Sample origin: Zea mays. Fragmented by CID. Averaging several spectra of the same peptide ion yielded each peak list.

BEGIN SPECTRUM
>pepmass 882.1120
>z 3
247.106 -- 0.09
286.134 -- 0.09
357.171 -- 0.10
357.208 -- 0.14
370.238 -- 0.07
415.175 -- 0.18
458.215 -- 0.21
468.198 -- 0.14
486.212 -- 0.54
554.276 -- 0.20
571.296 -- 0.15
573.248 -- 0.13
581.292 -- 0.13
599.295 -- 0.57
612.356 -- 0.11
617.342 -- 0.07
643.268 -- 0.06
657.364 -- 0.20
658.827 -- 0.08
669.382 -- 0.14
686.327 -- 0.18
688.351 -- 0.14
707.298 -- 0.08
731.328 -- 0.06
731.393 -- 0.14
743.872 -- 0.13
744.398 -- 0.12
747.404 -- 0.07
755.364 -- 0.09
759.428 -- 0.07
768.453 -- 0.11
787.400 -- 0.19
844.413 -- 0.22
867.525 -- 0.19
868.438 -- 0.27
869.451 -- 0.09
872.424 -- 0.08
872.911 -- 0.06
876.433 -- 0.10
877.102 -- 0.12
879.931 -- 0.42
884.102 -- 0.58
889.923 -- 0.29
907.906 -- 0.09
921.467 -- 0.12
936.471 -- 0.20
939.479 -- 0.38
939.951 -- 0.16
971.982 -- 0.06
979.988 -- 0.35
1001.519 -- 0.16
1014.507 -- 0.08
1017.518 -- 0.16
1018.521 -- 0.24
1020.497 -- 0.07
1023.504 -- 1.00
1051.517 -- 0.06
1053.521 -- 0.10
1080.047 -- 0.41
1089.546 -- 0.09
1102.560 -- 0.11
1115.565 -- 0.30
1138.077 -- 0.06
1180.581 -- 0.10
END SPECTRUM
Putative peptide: GDLEAISSLANSGLDVYAHNIETVR (prob. 99%)
Explained intensity: 60%
Cleavages seen: 15 of 24
Protein: Lipoyl synthase 2, chloroplastic (LIP1P-2, C0PN26)
Location: 202-226
Peak identities: 286.134 = b3, 357.171 = int(NIE), 415.175 = b4, 458.215 = a5, 468.198 = b5-H2O, 486.212 = b5, 571.296 = a6, 581.292 = b6-H2O, 599.295 = b6, 658.827 = y11++, 686.327 = b7, 731.393 = y6, 743.872 = y13++, 787.400 = y14++, 844.413 = y15++, 868.438 = y7, 869.451 = y7 13C, 876.433 = precursor-NH3+++, 879.931 = y16++, 921.467 = y8-H2O, 936.471 = y17++, 939.479 = y8, 979.988 = y18++, 1023.504 = y19++, 1053.521 = b11-H2O, 1080.047 = y20++, 1102.560 = y9, 1115.565 = y21++